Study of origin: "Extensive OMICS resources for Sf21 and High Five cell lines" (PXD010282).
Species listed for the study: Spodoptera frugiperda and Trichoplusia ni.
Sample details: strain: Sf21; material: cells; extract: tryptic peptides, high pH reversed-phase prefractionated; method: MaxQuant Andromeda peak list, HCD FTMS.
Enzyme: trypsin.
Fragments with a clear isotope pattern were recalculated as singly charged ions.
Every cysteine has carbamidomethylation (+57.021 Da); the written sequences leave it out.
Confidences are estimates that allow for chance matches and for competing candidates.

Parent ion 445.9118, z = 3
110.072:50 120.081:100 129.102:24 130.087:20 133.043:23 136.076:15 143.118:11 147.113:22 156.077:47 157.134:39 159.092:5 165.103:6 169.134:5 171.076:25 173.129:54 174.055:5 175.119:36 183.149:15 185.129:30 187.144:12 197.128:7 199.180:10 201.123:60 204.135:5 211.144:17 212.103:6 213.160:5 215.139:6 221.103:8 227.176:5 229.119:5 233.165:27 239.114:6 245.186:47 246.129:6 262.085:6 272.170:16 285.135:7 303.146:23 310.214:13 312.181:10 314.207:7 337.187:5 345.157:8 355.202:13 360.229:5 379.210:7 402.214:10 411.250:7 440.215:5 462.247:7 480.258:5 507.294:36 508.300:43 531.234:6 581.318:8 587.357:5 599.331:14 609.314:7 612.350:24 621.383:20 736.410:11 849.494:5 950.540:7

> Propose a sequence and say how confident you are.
{"IQHTFPPIVFH": "99%"}

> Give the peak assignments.
y1 156.077
y2 303.146
y3 402.214
y5 612.350
y6^2 355.202
b3 379.210
b4 480.258
y2-H2O 285.135
b4-H2O 462.247
b5-H2O 609.314
internal PIV 310.214
internal IVF 360.229
H immonium 110.072
F immonium 120.081

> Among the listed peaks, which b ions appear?
b3 and b4.

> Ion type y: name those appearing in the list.
y1, y2, y3, y5 and y6.

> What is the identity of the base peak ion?
m/z 120.081: F immonium, the immonium ion of phenylalanine.